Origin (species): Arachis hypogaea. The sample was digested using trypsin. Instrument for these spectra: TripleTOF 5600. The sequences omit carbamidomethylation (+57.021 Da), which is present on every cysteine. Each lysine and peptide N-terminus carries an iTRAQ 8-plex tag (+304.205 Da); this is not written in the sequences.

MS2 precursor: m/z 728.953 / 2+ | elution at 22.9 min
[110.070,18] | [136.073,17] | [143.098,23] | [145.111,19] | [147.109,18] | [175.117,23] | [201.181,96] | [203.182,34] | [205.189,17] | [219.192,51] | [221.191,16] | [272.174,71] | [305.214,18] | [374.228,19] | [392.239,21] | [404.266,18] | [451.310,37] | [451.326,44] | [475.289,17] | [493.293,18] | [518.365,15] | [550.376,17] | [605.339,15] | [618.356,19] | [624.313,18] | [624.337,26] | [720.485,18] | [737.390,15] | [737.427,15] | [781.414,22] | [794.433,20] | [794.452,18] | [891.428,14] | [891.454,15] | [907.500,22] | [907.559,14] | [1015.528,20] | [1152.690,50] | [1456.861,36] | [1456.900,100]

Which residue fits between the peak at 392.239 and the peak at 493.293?
The interval measures 101.054 and matches threonine (T), residue mass 101.048.

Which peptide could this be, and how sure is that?
STMLGLVK (99%)

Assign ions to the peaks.
451.326 y1, 550.376 y2, 720.485 y4, 392.239 b1, 493.293 b2, 624.337 b3, 737.427 b4, 794.433 b5, 475.289 b2-H2O, 1456.900 parent, 305.214 tag ion

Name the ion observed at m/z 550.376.
The peak at m/z 550.376 is assigned to y2, which represents the last 2 residues (VK), charge 1+.

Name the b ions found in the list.
b1, b2, b3, b4 and b5.